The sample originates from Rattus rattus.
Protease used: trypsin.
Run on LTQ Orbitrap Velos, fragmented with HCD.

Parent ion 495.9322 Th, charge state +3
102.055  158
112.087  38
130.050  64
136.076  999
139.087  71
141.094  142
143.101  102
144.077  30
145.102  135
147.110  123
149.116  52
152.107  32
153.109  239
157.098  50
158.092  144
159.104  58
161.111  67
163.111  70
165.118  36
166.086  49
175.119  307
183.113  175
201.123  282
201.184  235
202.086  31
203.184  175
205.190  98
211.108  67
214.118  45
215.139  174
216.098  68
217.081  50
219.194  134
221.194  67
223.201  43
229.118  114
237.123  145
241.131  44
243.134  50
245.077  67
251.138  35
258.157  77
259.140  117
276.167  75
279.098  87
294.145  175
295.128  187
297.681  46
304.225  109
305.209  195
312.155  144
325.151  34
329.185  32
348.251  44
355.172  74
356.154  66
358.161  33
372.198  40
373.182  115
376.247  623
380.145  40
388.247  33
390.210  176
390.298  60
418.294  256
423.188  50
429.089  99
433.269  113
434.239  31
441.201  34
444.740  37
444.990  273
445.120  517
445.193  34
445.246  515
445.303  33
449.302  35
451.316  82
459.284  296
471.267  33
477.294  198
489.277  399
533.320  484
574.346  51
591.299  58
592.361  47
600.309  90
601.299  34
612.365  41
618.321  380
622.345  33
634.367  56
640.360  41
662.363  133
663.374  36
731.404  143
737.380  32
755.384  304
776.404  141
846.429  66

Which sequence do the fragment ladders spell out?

The uncharged mass of the precursor at m/z 495.9322 (3+) is 1484.775 Da.

From a start of water plus a proton (19.018), the y ions read from the C-terminal end:
y1 175.119: +156.101 = R
y2 276.167: +101.048 = T
y3 390.210: +114.043 = N
y4 489.277: +99.067 = V
y5 618.321: +129.044 = E
y6 731.404: +113.083 = L/I
y7 846.429: +115.025 = D
Subtracting the last y ion from MH+: 639.35 = a gap that this step does not resolve

b ions in order from the N-terminus, measured from a proton (1.007):
b1 376.247: +375.240 = A with the terminal +304.21
b2 477.294: +101.047 = T
b3 640.360: +163.066 = Y
b4 755.384: +115.024 = D

With a calculated mass of 1484.778 Da, [iTRAQ8plex]-ATYDIEVNTR is the matched peptide. Caveat: nothing in these steps tells L from I.

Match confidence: high, 99%
Fragment matches: 102.055: imm E, 112.087: imm R-NH3, 136.076: imm Y, 158.092: y1-NH3, 175.119: y1, 258.157: y2-H2O, 259.140: y2-NH3, 276.167: y2, 305.209: tag ion, 348.251: a1, 358.161: int(DIE), 372.198: y3-H2O, 373.182: y3-NH3, 376.247: b1, 380.145: int(TYD), 390.210: y3, 449.302: a2, 459.284: b2-H2O, 471.267: y4-H2O, 477.294: b2, 489.277: y4, 600.309: y5-H2O, 601.299: y5-NH3, 612.365: a3, 618.321: y5, 622.345: b3-H2O, 640.360: b3, 731.404: y6, 737.380: b4-H2O, 755.384: b4, 846.429: y7